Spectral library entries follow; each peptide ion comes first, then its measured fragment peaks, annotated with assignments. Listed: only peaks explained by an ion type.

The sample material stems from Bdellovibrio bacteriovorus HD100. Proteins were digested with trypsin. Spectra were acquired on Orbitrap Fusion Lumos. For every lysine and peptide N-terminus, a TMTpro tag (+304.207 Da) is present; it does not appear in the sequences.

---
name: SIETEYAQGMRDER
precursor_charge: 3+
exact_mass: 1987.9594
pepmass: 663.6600
MZ: [1468.6202, 1467.6213, 1338.5743, 1237.5278, 1108.4811, 1098.5612, 874.3820, 864.4635, 843.9106, 843.4095, 746.3241, 742.8228, 735.4225, 717.4104, 678.3038, 657.9886, 634.3744, 563.2558, 505.3311, 419.1869, 392.2455, 305.2135, 304.1612, 287.1342, 286.1504, 175.1188]
abundance: [0.04, 0.03, 0.03, 0.02, 0.07, 0.04, 0.08, 0.21, 0.44, 0.35, 0.12, 0.03, 0.07, 0.05, 0.08, 0.04, 0.16, 0.07, 0.06, 0.04, 0.06, 0.02, 1.00, 0.03, 0.03, 0.20]
ion: ["y12-NH3 iso1", "y12-NH3", "y11-NH3", "y10-NH3", "y9-NH3", "b7", "y7-NH3", "b5", "b12²⁺ iso1", "b12²⁺", "y6-NH3", "y12²⁺", "b4", "b4-H2O", "y11²⁺", "precursor-NH3³⁺", "b3", "y9²⁺", "b2", "y3", "b1", "intact tag", "y2", "y2-NH3", "y2-H2O", "y1"]
Estimated probability: 99%